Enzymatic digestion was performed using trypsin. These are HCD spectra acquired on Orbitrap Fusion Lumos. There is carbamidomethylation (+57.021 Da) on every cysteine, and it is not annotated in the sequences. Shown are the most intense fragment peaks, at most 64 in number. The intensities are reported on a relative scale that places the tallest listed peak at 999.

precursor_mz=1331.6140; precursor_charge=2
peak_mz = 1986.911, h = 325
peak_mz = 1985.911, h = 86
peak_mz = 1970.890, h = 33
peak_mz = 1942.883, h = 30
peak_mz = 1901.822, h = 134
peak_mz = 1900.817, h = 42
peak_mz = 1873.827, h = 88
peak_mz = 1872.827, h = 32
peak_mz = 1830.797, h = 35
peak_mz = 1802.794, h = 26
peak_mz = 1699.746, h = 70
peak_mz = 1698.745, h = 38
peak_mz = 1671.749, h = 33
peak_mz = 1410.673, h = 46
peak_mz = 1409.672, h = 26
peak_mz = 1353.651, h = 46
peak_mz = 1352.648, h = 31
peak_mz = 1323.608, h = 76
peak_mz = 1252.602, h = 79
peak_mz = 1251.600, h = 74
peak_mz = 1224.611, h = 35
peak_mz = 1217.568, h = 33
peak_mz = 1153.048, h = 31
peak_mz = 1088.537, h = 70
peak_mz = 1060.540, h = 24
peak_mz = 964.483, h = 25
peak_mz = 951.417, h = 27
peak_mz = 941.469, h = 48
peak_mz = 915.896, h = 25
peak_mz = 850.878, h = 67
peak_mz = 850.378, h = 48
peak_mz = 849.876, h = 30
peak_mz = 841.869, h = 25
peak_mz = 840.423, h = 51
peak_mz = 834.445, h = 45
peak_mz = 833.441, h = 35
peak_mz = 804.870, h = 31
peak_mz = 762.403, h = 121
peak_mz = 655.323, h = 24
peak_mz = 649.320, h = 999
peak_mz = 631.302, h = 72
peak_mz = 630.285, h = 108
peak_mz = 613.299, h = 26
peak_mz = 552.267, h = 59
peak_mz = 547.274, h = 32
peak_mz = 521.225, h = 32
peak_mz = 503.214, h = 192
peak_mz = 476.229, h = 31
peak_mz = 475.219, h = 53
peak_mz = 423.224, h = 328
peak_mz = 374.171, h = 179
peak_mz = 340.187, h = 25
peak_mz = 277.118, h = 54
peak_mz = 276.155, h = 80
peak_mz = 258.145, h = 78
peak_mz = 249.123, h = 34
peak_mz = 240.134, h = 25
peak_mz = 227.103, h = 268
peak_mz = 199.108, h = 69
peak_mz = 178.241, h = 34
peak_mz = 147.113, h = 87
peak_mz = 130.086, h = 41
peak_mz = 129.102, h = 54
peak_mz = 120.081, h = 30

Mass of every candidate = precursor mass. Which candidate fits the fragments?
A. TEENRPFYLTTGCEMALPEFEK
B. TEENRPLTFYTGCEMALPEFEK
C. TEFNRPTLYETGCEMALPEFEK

B, peptide TEENRPLTFYTGCEMALPEFEK. For the b and y ions, the match counts are 15 for A, 18 for B and 14 for C.

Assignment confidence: secure, 99%
Marked peaks: 147.11 (y1); 276.16 (y2); 423.22 (y3); 552.27 (y4); 649.32 (y5); 762.40 (y6); 833.44 (y7); 964.48 (y8); 630.29 (b5); 840.42 (b7); 941.47 (b8); 1088.54 (b9); 1251.60 (b10); 1352.65 (b11); 1409.67 (b12); 1698.75 (b14); 849.88 (b14^2); 1900.82 (b16); 129.10 (y1-H2O); 130.09 (y1-NH3); 258.15 (y2-H2O); 1060.54 (a9); 1872.83 (a16); 199.11 (int PE-CO); 227.10 (int PE); 249.12 (int TF); 277.12 (int EF); 340.19 (int LPE); 374.17 (int PEF); 503.21 (int PEFE); 120.08 (imm. F); 850.38 (b14^2 isotope); 850.88 (b14^2 2nd isotope); 1252.60 (b10 isotope); 1353.65 (b11 isotope); 1699.75 (b14 isotope)